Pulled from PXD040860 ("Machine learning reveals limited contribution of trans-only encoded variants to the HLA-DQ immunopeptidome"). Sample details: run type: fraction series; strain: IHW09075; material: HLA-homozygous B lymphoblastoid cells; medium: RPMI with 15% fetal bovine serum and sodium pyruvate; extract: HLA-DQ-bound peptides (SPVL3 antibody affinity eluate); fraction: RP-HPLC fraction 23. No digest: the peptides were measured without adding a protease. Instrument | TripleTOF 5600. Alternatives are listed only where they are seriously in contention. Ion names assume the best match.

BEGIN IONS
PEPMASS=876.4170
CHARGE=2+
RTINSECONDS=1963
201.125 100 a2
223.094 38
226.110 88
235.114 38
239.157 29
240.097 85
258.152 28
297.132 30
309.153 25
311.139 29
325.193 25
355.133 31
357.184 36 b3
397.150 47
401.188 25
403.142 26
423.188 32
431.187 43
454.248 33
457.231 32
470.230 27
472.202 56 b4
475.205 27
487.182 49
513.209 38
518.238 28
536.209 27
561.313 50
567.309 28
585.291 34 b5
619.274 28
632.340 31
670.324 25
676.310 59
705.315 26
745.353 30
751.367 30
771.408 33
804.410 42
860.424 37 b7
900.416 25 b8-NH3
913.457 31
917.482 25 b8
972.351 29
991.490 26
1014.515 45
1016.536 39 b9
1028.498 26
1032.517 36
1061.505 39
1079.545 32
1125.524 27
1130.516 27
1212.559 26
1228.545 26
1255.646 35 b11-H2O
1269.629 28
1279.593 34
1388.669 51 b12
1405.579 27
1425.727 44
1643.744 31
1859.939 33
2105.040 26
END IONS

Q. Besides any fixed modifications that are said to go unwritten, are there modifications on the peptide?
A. No modification to report.

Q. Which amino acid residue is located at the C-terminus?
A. Methionine [M].

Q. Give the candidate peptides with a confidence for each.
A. DIQDLKFGVEQDVDM (99%)

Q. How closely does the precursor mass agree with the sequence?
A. That is an error of +6.3 ppm, since the calculated m/z is 876.4115.

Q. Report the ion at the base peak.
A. The peak at m/z 201.125 comes from a2, that is, the first 2 residues (DI), charge 1+, minus CO.